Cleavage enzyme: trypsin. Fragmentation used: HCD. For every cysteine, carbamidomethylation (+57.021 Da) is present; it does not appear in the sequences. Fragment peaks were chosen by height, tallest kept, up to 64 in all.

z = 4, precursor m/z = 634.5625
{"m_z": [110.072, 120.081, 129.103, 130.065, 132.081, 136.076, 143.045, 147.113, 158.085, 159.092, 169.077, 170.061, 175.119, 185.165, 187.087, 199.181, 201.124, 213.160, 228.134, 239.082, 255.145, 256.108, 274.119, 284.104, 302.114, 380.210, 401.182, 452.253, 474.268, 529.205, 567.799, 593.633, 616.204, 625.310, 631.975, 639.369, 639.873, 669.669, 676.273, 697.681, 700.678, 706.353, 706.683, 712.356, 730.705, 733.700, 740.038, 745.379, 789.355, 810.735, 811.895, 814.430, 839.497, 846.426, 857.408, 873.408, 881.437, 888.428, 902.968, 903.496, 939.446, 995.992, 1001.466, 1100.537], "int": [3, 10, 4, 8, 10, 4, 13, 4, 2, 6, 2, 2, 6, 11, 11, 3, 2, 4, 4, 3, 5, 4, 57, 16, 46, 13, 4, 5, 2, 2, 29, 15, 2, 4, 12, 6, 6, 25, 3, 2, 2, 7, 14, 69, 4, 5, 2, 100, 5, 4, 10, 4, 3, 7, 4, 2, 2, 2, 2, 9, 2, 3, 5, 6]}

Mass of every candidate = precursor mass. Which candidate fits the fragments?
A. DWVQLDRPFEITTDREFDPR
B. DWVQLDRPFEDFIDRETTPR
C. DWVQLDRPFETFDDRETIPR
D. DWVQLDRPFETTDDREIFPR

Answer: B
Matching b and y ions: 10 for A, 13 for B, 10 for C and 10 for D.

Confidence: 99%
Annotation: {"y18³⁺": 745.379, "y17³⁺": 712.356, "a2": 274.119, "b2": 302.114, "y9²⁺": 567.799, "y16³⁺": 669.669, "b2-H2O": 284.104, "y14³⁺": 593.633, "y6²⁺": 380.210, "y15³⁺": 631.975, "immonium F": 120.081, "y13²⁺": 811.895, "y1": 175.119, "immonium W": 159.092, "y2-NH3": 255.145, "int VQ": 228.134, "y10²⁺": 625.310, "b3": 401.182, "y7-NH3": 857.408, "y4": 474.268, "y14-NH3²⁺": 881.437}